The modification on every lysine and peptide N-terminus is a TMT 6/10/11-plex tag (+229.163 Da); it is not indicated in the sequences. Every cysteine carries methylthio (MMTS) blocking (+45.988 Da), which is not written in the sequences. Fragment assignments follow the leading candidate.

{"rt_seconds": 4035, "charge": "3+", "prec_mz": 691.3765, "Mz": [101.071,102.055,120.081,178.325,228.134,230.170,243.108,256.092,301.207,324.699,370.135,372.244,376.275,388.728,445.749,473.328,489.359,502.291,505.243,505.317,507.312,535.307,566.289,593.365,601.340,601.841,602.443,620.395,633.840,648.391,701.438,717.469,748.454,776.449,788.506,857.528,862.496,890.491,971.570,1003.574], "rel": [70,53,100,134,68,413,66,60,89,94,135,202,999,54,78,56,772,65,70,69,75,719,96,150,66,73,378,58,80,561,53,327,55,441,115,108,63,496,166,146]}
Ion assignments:
m/z 376.28: y(1)
m/z 489.36: y(2)
m/z 602.44: y(3)
m/z 717.47: y(4)
m/z 788.51: y(5)
m/z 301.21: b(1)
m/z 372.24: b(2)
m/z 535.31: b(3)
m/z 648.39: b(4)
m/z 776.45: b(5)
m/z 890.49: b(6)
m/z 1003.57: b(7)
m/z 857.53: y(6)-H3PO4
m/z 971.57: y(7)-H3PO4
m/z 507.31: a(3)
m/z 620.40: a(4)
m/z 748.45: a(5)
m/z 862.50: a(6)
m/z 228.13: NL internal
m/z 243.11: QN internal
m/z 101.07: Imm-Q
m/z 230.17: tag ion
Possible identities:
1) AAYLQNLNS[+79.9663]ADLLK [high, 99%]
Elemental formula: C84[13C]8H153N20[15N]2O29P
Monoisotopic mass: 2071.1121 Da
Mass error: -2.1 ppm
Intensity explained: 81%
Bonds covered: 12 of 13
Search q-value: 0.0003
Protein: Myosin-1 (Myh1, Q5SX40)
Taxon: Mus musculus
Measured neutral mass: 2071.108 Da

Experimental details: Source species: Mus musculus. Sample conditions: strain: C57BL/6J; material: quadriceps muscle; extract: TiO2 phosphopeptide enrichment (acetyl-lysine flow-through); sex: female; mixed groups: young, aged, aged + Corylin, pooled reference. Proteolysis: trypsin. Data were collected on Orbitrap Fusion Lumos.